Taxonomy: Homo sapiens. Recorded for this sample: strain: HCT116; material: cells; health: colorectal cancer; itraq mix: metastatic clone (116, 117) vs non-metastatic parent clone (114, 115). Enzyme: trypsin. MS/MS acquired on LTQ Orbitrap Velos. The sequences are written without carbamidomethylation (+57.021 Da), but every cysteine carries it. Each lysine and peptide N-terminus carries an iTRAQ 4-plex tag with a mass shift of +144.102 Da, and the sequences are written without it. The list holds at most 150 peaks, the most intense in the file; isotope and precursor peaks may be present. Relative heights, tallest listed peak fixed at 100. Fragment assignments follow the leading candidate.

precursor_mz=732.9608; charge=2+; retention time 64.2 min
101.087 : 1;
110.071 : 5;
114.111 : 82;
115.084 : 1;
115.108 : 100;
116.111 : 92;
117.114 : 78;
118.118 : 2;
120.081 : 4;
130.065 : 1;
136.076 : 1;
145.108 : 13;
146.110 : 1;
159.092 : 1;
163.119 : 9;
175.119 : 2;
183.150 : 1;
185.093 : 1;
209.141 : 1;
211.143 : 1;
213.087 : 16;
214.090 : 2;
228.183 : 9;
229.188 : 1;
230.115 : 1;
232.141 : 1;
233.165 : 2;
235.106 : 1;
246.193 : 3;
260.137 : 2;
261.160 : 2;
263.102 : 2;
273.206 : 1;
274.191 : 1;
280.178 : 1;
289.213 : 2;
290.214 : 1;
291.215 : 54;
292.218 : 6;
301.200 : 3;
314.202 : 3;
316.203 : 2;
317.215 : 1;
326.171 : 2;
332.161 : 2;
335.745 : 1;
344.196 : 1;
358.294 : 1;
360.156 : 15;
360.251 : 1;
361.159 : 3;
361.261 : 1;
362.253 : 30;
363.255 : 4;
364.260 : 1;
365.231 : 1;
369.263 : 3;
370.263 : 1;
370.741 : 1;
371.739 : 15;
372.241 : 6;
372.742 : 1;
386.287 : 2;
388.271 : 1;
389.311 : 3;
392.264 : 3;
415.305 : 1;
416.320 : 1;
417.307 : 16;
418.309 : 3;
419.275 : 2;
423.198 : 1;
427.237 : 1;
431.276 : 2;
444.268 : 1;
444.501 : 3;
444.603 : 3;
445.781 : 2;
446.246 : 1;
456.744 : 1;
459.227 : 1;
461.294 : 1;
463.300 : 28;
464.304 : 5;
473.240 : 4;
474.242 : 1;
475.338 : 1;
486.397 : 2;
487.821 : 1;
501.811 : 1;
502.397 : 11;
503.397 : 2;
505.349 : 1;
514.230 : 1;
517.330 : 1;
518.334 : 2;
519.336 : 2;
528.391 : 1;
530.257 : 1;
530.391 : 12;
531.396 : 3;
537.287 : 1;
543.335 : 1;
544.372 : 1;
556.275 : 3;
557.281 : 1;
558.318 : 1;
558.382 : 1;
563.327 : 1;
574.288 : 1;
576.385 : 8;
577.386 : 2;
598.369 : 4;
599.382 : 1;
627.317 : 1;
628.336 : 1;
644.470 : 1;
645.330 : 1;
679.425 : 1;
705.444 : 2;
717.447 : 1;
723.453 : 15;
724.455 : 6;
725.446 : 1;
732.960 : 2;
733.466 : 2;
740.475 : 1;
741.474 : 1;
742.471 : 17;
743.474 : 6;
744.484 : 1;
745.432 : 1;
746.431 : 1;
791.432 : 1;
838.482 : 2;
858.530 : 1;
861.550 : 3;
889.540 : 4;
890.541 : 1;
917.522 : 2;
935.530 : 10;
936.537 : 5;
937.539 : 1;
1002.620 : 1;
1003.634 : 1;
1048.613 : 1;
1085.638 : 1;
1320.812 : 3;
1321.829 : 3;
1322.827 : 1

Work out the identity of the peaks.
y(1) +K 291.215
y(2) +A 362.253
y(3) +T 463.300
y(4) +L 576.385
y(5) +F 723.453
y(6) +D 838.482
y(7) +P 935.530
y(8) +L 1048.613
b(1) +K 417.307
b(2) +L 530.391
b(4) +PD 742.471
b(4)(2+) 371.739
b(5) +F 889.540
b(6) +L 1002.620
b(6)(2+) 501.811
y(1)-18 273.206
y(1)-17 274.191
y(4)-18 558.382
y(5)-18 705.444
y(7)-18 917.522
b(4)-17 725.446
b(7)-18(2+) 543.335
a(1) 389.311
a(2) 502.397
a(5) 861.550
parent(2+) 732.960
LP-28 internal 183.150
PD-28 internal 185.093
LP internal 211.143
PD internal 213.087
FL-28 internal 233.165
DF-28 internal 235.106
FL internal 261.160
DF internal 263.102
LPD internal 326.171
PDF internal 360.156
LPDF internal 473.240
PDFLT internal 574.288
PDFLTA internal 645.330
Imm-F 120.081
cleaved tag 145.108
reporter 114.111
reporter 115.108
reporter 116.111
reporter 117.114
reporter 13C 118.118
cleaved tag 13C 146.110
PD internal 13C 214.090
y(1) 13C 292.218
PDF internal 13C 361.159
y(2) 13C 363.255
y(2) 13C2 364.260
b(4)(2+) 13C 372.241
b(4)(2+) 13C2 372.742
b(1) 13C 418.309
y(3) 13C 464.304
LPDF internal 13C 474.242
a(2) 13C 503.397
b(2) 13C 531.396
y(4) 13C 577.386
y(5) 13C 724.455
parent(2+) 13C 733.466
b(4) 13C 743.474
b(4) 13C2 744.484
b(5) 13C 890.541
y(7) 13C 936.537
y(7) 13C2 937.539
b(6) 13C 1003.634

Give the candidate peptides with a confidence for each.
KLPDFLTAK
Match probability: 99%

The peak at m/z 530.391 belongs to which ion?
The peak at m/z 530.391 is b(2): the first 2 residues (KL), charge 1+.